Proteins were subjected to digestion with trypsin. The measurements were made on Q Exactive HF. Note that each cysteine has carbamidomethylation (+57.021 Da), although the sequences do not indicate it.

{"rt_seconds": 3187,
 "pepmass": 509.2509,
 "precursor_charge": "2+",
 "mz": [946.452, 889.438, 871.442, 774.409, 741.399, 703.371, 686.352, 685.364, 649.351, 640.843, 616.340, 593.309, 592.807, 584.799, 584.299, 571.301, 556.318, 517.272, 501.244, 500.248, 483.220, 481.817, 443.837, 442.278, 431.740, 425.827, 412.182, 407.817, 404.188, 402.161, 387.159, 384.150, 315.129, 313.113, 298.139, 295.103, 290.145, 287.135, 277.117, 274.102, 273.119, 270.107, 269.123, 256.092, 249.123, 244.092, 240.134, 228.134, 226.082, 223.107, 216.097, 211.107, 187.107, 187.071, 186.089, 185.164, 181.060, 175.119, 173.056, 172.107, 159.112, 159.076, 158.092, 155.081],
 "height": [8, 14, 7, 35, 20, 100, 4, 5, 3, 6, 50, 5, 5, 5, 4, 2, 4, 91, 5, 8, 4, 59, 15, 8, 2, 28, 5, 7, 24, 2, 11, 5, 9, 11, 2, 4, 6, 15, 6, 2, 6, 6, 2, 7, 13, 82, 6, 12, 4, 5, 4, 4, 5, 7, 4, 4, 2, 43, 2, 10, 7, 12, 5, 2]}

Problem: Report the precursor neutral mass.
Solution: Result 1016.487 Da; calc: (m/z − 1.00728) × 2.

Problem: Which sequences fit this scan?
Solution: AGDASVLNDR [confident]

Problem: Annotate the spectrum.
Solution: y1 +R at 175.119; y2 +D at 290.145; y3 +N at 404.188; y4 +L at 517.272; y5 +V at 616.340; y6 +S at 703.371; y7 +A at 774.409; y8 +D at 889.438; y9 +G at 946.452; b3 +AGD at 244.092; b4 +A at 315.129; b5 +S at 402.161; y1-NH3 at 158.092; y2-NH3 at 273.119; y3-NH3 at 387.159; y6-H2O at 685.364; b3-H2O at 226.082; b5-H2O at 384.150; b6-H2O at 483.220; a3 at 216.097; a4 at 287.135; prec-H2O++ at 500.248; int(AS) at 159.076; int(SV-CO) at 159.112; int(GD) at 173.056; int(DA) at 187.071; int(SV) at 187.107; int(LN) at 228.134; int(DAS-H2O) at 256.092; int(DAS) at 274.102